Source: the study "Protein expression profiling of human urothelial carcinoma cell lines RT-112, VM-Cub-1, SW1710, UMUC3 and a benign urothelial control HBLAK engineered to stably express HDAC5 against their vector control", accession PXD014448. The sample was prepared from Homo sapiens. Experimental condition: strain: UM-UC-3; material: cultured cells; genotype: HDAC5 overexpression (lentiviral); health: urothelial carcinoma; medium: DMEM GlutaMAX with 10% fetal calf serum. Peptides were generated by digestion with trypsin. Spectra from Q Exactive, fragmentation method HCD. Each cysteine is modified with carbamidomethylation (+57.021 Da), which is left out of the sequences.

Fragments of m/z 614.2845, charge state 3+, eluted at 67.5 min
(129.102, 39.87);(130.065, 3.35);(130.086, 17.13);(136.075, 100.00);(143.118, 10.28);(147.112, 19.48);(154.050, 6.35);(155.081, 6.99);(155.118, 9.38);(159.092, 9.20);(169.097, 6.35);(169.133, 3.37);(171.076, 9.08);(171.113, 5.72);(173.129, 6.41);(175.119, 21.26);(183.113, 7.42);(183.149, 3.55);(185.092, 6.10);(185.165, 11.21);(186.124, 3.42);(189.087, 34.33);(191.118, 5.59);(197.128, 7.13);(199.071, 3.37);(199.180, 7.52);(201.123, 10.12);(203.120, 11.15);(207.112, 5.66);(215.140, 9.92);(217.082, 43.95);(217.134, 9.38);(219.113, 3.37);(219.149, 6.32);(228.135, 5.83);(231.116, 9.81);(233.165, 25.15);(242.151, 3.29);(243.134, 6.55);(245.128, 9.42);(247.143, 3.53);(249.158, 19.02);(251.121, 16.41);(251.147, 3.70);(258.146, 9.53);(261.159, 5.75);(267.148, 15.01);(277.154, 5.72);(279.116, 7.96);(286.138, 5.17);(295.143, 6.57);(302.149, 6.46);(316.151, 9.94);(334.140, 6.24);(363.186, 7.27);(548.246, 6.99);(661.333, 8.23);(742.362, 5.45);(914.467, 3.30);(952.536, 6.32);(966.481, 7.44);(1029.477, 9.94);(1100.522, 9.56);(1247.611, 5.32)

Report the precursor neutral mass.
1839.832 Da, obtained as 3 × (m/z − 1.00728).

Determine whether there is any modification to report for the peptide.
Modifications to report: none.

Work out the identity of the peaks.
y1 (147.112), y6 (742.362), y8 (914.467), y9 (1029.477), y10 (1100.522), y11 (1247.611), b2 (217.082), b3 (316.151), y1-H2O (129.102), y1-NH3 (130.086), y2-H2O (258.146), b2-H2O (199.071), a2 (189.087), internal FAD (334.140)

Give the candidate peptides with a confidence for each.
SEVMFFADATSHLEEK - 99%

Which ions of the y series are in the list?
y1, y6, y8, y9, y10 and y11.

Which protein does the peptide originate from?
WD repeat-containing protein 3 (WDR3, Q9UNX4), residues 913 to 928.